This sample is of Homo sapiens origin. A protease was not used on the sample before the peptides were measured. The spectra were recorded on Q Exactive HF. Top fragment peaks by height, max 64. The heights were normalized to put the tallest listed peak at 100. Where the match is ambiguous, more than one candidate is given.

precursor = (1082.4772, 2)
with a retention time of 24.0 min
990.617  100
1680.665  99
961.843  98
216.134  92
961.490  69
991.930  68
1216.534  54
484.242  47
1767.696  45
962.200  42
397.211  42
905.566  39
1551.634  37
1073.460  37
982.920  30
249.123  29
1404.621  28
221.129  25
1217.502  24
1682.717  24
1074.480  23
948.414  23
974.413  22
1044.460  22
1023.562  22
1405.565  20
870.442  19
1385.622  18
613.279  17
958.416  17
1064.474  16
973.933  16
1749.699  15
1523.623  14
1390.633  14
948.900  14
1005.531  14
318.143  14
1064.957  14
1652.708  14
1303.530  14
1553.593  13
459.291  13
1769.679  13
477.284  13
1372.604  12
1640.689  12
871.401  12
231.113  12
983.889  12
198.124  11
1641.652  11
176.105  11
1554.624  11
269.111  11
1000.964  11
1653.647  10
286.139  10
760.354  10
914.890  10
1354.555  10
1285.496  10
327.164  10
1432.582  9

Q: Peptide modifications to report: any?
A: No.

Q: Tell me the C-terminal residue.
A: Residue: tyrosine (Y).

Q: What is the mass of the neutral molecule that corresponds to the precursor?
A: A neutral mass of 2162.940 Da follows from (m/z − 1.00728) × 2.

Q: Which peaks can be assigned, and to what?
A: 269.11 y2, 397.21 y3, 484.24 y4, 613.28 y5, 760.35 y6, 948.41 y8, 1390.63 y12, 1640.69 y14, 871.40 y15(2+), 914.89 y16(2+), 958.42 y17(2+), 249.12 b2, 1044.46 b9, 1216.53 b11, 1303.53 b12, 1404.62 b13, 1551.63 b14, 1680.67 b15, 1767.70 b16, 991.93 b18(2+), 1372.60 y12-18, 231.11 b2-18, 318.14 b3-18, 1285.50 b12-18, 1749.70 b16-18, 982.92 b18-18(2+), 221.13 a2, 1652.71 a15, 1073.46 precursor-18(2+), 198.12 SK-18 internal, 216.13 SK internal

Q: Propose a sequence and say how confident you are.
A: FTSSTSYNRGDSTFESKSY
Confidence in the match: 99%

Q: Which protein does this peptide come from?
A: Fibrinogen alpha chain (FGA, P02671), residues 583 to 601.

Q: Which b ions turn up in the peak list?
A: b2, b9, b11, b12, b13, b14, b15, b16 and b18.

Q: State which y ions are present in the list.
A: y2, y3, y4, y5, y6, y8, y12, y14, y15, y16 and y17.

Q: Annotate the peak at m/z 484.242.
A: The ion y4 gives the peak at m/z 484.242; it corresponds to the last 4 residues (SKSY), charge 1+.